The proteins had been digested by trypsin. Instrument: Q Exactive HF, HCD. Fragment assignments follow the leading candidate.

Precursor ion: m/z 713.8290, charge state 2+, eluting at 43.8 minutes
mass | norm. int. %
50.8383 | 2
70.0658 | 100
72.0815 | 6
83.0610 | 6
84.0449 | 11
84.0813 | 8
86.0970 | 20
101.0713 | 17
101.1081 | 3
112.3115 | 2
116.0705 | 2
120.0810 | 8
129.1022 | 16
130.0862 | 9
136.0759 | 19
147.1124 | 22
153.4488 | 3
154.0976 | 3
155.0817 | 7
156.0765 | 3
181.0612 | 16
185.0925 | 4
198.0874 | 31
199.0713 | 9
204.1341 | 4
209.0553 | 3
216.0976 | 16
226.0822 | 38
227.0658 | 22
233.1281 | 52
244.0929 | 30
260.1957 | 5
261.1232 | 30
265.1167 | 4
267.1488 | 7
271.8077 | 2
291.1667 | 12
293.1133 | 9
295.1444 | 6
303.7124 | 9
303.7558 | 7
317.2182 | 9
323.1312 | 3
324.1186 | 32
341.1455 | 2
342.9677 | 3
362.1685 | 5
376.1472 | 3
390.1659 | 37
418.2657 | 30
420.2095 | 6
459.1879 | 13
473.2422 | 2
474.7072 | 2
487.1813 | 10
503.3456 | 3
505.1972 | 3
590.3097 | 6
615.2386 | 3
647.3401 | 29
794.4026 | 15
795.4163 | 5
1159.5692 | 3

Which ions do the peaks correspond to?
147.1124  y1 +K
260.1957  y2 +L
317.2182  y3 +G
418.2657  y4 +T
590.3097  y6 +GD
647.3401  y7 +G
794.4026  y8 +F
244.0929  b2 +QD
341.1455  b3 +P
129.1022  y1-H2O
130.0862  y1-NH3
226.0822  b2-H2O
227.0658  b2-NH3
323.1312  b3-H2O
324.1186  b3-NH3
487.1813  b4-NH3
615.2386  b5-H2O
101.0713  a1
216.0976  a2
233.1281  internal PY-CO
261.1232  internal PY
265.1167  internal YE-CO
293.1133  internal YE
376.1472  internal DPY
390.1659  internal PYE
70.0658  P immonium
84.0449  E-H2O immonium
84.0813  K-NH3 immonium
86.0970  L/I immonium
101.1081  K immonium
120.0810  F immonium
136.0759  Y immonium

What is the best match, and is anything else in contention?
QDPYEFGGDTGLK
Confidence: confident, 99%

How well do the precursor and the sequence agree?
Using the theoretical m/z of 713.8279, one obtains an error of +1.6 ppm.

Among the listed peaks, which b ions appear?
b2 and b3.